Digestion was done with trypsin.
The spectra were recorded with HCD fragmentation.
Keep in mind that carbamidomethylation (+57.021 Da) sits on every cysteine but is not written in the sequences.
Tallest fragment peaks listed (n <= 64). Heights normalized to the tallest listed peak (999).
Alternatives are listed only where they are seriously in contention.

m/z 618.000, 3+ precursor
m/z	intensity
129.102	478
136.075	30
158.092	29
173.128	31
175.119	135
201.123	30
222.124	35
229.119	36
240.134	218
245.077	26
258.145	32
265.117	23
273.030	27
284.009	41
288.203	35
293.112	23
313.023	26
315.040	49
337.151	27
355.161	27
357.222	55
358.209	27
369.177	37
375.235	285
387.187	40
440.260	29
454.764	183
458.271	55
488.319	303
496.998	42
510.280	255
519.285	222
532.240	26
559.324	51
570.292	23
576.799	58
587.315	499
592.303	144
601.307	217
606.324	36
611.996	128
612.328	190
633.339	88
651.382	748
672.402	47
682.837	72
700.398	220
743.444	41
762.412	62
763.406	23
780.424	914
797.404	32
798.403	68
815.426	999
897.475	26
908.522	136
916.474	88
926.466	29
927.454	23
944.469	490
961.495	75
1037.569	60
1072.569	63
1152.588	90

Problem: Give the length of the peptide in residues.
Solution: Residues: 15.

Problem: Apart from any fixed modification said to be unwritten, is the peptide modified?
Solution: The answer is no.

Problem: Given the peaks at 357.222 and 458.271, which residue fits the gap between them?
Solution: Observed 101.049, residue mass 101.048, matched to threonine (T).

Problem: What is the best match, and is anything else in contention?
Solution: RTVTEIDEKEYISLR
Confidence: 0.99
Next best: none in contention

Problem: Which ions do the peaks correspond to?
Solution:
815.43  b(7)
780.42  y(6)
651.38  y(5)
587.32  b(5)
944.47  b(8)
488.32  y(4)
375.24  y(3)
510.28  y(8)-H2O 2+
519.29  y(8) 2+
700.40  b(6)
240.13  internal-EK-H2O
601.31  b(10) 2+
612.33  p-NH3 3+
454.76  y(7) 2+
592.30  b(10)-H2O 2+
908.52  y(7)
175.12  y(1)
612.00  p-H2O 3+
1152.59  y(9)
633.34  y(10) 2+
916.47  a(8)
682.84  b(11) 2+
798.40  b(7)-NH3
1072.57  b(9)
762.41  y(6)-H2O
1037.57  y(8)
576.80  y(9) 2+
357.22  b(3)
458.27  b(4)
559.32  a(5)
672.40  a(6)
387.19  internal-EKE
369.18  internal-EKE-H2O
229.12  internal-ID
288.20  y(2)
258.15  internal-EK
173.13  internal-TV-CO
201.12  internal-TV
136.08  immonium Y
440.26  b(4)-H2O
926.47  b(8)-H2O
158.09  y(1)-NH3
358.21  y(3)-NH3
245.08  internal-DE
265.12  internal-EY-CO
293.11  internal-EY
570.29  b(5)-NH3